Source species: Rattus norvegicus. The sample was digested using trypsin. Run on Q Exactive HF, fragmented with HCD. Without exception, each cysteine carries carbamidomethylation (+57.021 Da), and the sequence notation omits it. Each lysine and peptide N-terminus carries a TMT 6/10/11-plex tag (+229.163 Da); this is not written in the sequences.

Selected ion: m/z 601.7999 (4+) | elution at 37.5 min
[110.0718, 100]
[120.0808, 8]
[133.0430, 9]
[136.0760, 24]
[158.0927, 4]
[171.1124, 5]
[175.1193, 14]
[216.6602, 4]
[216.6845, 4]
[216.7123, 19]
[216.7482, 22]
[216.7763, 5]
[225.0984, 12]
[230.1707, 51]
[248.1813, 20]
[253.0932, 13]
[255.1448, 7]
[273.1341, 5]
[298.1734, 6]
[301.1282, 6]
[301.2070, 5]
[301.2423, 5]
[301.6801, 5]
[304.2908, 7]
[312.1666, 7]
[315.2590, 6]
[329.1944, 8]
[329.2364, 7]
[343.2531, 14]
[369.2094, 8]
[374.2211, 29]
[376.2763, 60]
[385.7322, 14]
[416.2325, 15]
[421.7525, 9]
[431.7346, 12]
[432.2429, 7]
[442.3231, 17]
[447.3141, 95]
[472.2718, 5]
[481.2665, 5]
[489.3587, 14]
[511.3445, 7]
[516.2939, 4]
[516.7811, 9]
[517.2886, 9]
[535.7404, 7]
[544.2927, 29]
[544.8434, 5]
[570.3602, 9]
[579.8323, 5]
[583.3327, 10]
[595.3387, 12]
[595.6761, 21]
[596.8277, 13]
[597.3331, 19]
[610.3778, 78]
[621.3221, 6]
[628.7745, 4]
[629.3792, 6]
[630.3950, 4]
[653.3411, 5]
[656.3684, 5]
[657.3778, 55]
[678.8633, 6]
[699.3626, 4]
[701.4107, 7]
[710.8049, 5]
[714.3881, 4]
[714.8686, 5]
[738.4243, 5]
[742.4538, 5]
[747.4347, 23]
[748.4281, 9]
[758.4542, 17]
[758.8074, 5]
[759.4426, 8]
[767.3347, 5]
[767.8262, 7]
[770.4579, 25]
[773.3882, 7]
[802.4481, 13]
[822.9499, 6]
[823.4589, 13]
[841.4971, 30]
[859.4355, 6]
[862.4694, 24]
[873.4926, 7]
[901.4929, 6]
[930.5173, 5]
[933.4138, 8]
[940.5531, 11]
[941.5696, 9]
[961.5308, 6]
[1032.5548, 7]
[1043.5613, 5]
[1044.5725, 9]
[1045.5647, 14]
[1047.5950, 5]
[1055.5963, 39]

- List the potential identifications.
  {"VICVGLNYADHCQEQNVR": 0.99}

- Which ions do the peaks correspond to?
  175.12 = y1, 516.29 = y4, 773.39 = y6, 933.41 = y7, 535.74 = y8^2, 628.77 = y10^2, 767.33 = y12^2, 329.24 = b1, 442.32 = b2, 701.41 = b4, 758.45 = b5, 158.09 = y1-NH3, 758.81 = y12-NH3^2, 301.24 = a1, 110.07 = H immonium, 133.04 = C(cam) immonium, 136.08 = Y immonium, 230.17 = intact tag

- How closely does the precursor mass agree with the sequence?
  Against the calculated m/z of 601.7979, the error is +3.3 ppm.

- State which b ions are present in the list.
  b1, b2, b4 and b5.

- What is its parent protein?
  Oxaloacetate tautomerase Fahd2a, mitochondrial (Fahd2a, B2RYW9), residues 108 to 125.

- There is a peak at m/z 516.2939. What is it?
  m/z: 516.2939 | Ion: y4 | Description: the last 4 residues (QNVR), charge 1+